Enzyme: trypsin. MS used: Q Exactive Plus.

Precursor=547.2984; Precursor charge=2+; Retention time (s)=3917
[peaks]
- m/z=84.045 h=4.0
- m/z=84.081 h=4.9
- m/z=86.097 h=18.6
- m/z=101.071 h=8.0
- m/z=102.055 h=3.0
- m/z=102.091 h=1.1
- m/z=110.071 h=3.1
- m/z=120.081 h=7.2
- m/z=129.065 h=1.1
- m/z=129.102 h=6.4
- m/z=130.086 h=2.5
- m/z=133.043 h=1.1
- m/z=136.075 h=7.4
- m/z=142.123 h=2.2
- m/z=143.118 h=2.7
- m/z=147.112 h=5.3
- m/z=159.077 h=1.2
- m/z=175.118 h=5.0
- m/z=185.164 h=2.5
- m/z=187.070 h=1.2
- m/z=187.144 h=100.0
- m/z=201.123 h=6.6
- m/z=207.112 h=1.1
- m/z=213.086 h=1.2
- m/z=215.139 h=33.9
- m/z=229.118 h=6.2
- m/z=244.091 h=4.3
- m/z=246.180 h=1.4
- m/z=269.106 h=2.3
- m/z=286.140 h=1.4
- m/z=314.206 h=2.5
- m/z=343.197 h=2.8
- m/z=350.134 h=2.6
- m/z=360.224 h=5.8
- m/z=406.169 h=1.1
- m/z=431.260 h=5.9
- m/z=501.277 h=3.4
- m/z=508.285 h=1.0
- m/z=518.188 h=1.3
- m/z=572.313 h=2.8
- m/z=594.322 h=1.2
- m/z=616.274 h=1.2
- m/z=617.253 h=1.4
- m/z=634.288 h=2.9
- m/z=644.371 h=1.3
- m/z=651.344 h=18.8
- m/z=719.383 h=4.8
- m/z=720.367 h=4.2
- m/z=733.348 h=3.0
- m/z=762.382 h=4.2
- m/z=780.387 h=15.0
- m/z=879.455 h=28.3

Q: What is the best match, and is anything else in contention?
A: TIVEGYANVK
Est. probability: 0.99
Alternatives: nothing close

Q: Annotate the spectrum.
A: 147.11 y1, 246.18 y2, 360.22 y3, 431.26 y4, 594.32 y5, 651.34 y6, 780.39 y7, 879.46 y8, 215.14 b2, 314.21 b3, 129.10 y1-H2O, 130.09 y1-NH3, 343.20 y3-NH3, 762.38 y7-H2O, 187.14 a2, 159.08 int EG-CO, 187.07 int EG, 201.12 int VE-CO, 229.12 int VE, 286.14 int VEG, 350.13 int EGY, 406.17 int GYAN, 84.05 imm(E-H2O), 84.08 imm(K-NH3), 86.10 imm(L/I), 102.06 imm(E), 136.08 imm(Y)

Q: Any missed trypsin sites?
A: None present.

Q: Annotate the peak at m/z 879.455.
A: m/z 879.455: y8, the last 8 residues (VEGYANVK), charge 1+.